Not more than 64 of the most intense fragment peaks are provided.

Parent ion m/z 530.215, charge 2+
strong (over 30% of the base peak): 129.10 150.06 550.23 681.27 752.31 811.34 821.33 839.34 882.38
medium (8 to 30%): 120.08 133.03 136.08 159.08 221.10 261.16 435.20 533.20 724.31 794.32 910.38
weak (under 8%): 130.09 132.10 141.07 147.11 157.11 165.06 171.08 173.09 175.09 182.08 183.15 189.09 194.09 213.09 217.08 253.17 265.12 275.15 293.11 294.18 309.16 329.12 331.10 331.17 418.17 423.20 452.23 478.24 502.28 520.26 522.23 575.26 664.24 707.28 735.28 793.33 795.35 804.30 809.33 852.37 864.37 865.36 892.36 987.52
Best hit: RYDDMASAM
Certainty: 99%
Next best: -
Calculated mass: 1058.4161 Da; Neutral mass: 1058.415 Da
Peak annotations: 550.23 -> b4, 150.06 -> y1, 821.33 -> b7-H2O, 681.27 -> b5, 882.38 -> a8, 811.34 -> a7, 839.34 -> b7, 752.31 -> b6, 724.31 -> a6, 136.08 -> imm Y, 221.10 -> y2, 435.20 -> b3, 533.20 -> b4-NH3, 910.38 -> b8, 159.08 -> int AS, 141.07 -> int AS-H2O, 664.24 -> b5-NH3, 892.36 -> b8-H2O, 735.28 -> b6-NH3, 522.23 -> a4, 418.17 -> b3-NH3

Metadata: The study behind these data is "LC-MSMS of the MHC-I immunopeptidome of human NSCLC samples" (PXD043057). The sample material stems from Homo sapiens. Conditions of this sample: material: lung tumor tissue; clinical group: non-small cell lung carcinoma; extract: MHC class I immunoprecipitation (W6/32), eluted peptides. A protease was not used on the sample before the peptides were measured. The data come from orbitrap.